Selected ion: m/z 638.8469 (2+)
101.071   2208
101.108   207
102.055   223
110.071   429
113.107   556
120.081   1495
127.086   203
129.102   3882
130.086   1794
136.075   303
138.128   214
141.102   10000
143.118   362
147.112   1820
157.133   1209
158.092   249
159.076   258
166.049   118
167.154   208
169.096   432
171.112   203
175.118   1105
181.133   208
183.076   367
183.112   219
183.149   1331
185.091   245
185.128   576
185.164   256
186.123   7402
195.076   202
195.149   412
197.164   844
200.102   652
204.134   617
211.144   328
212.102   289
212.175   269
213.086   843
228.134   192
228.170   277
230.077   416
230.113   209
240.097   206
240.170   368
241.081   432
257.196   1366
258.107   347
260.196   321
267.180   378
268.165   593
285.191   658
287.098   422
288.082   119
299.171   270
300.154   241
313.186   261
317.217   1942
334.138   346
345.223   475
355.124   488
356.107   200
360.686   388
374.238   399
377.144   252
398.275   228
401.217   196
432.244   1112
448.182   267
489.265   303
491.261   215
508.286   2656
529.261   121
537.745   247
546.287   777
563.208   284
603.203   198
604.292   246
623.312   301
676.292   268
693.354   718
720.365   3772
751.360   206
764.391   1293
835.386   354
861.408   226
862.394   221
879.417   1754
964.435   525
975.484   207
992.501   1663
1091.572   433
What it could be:
1) [+57.0215]-KVINAFDDGLK | 0.75
2) K[+57.0215]VINAFDDGLK | 0.15
Observed mass: 1275.679 Da
Marked peaks, assuming the first: 101.108 (imm. K); 120.081 (imm. F); 129.102 (y1-H2O+); 130.086 (y1-NH3+); 147.112 (y1+); 186.123 (b1+); 257.196 (a2+); 260.196 (y2+); 267.180 (b2-H2O+); 268.165 (b2-NH3+); 285.191 (b2+); 288.082 (DDG internal); 299.171 (INA internal); 317.217 (y3+); 334.138 (AFD internal); 398.275 (b3+); 432.244 (y4+); 448.182 (NAFD internal); 529.261 (y5-H2O+); 546.287 (y10++); 861.408 (y8-H2O+); 862.394 (y8-NH3+); 879.417 (y8+); 975.484 (y9-NH3+); 992.501 (y9+); 1091.572 (y10+)

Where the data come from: Sample species: Rattus norvegicus. Conditions of this sample: method: nanoLC-MS/MS, data-dependent acquisition, label-free. Enzyme: trypsin.